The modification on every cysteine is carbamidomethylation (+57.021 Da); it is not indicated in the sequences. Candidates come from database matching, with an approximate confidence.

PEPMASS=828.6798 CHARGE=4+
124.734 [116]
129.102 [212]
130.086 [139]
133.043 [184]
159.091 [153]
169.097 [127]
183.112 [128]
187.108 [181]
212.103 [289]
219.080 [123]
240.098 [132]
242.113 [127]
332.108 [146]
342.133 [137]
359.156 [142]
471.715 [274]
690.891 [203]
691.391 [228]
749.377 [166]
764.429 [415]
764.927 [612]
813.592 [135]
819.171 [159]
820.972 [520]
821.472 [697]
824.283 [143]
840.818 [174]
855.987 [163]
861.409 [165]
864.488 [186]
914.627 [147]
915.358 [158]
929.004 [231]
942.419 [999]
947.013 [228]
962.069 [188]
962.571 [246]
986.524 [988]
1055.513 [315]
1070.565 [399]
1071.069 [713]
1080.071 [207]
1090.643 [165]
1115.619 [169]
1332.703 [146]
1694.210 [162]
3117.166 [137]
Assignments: 942.42 [y7] | 986.52 [b16++] | 1071.07 [b18-NH3++] | 821.47 [b13++ isotope] | 764.93 [b12++ isotope] | 820.97 [b13++] | 764.43 [b12++] | 1070.57 [b18-H2O++] | 1055.51 [y8] | 471.72 [y7++] | 929.00 [b15++] | 691.39 [b11++ isotope] | 129.10 [y1-H2O] | 690.89 [b11++] | 864.49 [b14++] | 187.11 [int(VS)] | 332.11 [int(SED)] | 130.09 [y1-NH3] | 342.13 [int(PDE)] | 169.10 [int(VS-H2O)]
Call: VRLFRSPYTIFFISEDVSVLPDEQYYK
Match confidence: highly likely, 90%
Lower-ranked matches: none in contention
Molecular formula: C157H231N35O44
Bonds covered: 8 of 26
Protein's organism: Trichoplusia ni
Neutral mass: 3310.690 Da
Residues the ladder does not order: V1-F11, V17-V19, P21-K27

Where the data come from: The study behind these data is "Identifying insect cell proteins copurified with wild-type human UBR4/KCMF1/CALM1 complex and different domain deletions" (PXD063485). The sample material stems from Trichoplusia ni. The enzyme used for digestion was trypsin. Note that the data were acquired on Orbitrap Exploris 480 with HCD fragmentation.